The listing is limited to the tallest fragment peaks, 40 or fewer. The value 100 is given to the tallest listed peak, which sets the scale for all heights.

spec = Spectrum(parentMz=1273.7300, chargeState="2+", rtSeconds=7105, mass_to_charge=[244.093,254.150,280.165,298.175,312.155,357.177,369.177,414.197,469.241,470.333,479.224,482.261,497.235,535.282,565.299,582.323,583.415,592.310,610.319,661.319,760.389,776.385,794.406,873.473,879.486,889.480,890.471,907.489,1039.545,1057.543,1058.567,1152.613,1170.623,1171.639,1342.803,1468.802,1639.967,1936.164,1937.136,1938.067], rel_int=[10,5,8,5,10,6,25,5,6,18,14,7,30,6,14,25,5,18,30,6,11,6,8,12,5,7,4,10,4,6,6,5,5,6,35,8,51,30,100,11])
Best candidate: GPVDGAIPSIPSIPISYAEVLPILK [fairly confident, 90%]
Modified residues: none
Precursor error: +1.9 ppm
Protein match: Uncharacterized protein (SMACR_02840, A0A8S8ZV32)
Position in protein: 310-334
Taxon: Sordaria macrospora
Order not fixed by the main ion series: G1-V3, G5-A6, P8-S9, P11-I13, P14-V20, P22-K25
Ion assignments:
470.333,y4
583.415,y5 +L
1342.803,y12
1639.967,y15 +PSI
1937.136,y18 +PSI
254.150,b3 +GPV
369.177,b4 +D
497.235,b6 +GA
610.319,b7 +I
794.406,b9 +PS
907.489,b10 +I
479.224,b6-H2O
592.310,b7-H2O
889.480,b10-H2O
469.241,a6
582.323,a7
244.093,internal DGA
280.165,internal IPS-H2O
298.175,internal IPS
312.155,internal PVD
357.177,internal DGAI
482.261,internal PSIPS
661.319,internal PISYAE

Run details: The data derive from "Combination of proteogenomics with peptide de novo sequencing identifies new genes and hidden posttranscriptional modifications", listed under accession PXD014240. Species: Sordaria macrospora. Sample conditions: strain: R19027 (wild type); genotype: wild type; genome: PRJNA391581; material: mycelium; time: 7 days; medium: BMM liquid medium; method: trypsin digestion, pH 8. Digestion of the proteins employed trypsin.